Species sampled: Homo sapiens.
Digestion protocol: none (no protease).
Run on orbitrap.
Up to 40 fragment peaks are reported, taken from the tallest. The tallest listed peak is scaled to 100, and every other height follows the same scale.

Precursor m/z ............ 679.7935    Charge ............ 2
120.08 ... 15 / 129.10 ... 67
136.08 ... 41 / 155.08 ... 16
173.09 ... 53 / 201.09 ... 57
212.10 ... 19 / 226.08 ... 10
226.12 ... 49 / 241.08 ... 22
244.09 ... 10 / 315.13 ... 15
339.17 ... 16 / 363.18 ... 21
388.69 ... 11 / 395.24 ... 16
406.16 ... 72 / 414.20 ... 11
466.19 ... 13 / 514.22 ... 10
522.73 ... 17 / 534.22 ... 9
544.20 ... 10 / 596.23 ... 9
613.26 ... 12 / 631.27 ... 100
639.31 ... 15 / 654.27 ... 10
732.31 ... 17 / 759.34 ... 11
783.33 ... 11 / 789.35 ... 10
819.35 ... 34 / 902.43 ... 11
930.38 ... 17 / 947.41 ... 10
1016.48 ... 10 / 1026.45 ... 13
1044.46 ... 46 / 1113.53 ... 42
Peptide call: AENPQSTPQHCF - near certain, 99%
Mods: none; Calculated mass: 1357.5721 Da; Precursor error: +0.3 ppm; Explained intensity: 68%; Bonds covered: 8 of 11; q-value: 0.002; From protein: Endothelial PAS domain-containing protein 1 (EPAS1, Q99814); Protein positions: 553-564; Protein's organism: Homo sapiens; Measured neutral mass: 1357.572 Da
Peak annotations: 120.08 (immonium F); 173.09 (a2); 201.09 (b2); 212.10 (int. NP); 226.08 (int. EN-H2O); 226.12 (int. PQ); 241.08 (int. HC); 244.09 (int. EN); 315.13 (b3); 363.18 (int. PQH); 406.16 (y3); 414.20 (int. PQST); 466.19 (int. PQHC); 514.22 (y9-NH3++); 522.73 (y9++); 534.22 (y4); 631.27 (y5); 639.31 (int. PQSTPQ); 732.31 (y6); 819.35 (y7); 930.38 (y8-NH3); 947.41 (y8); 1026.45 (y9-H2O); 1044.46 (y9)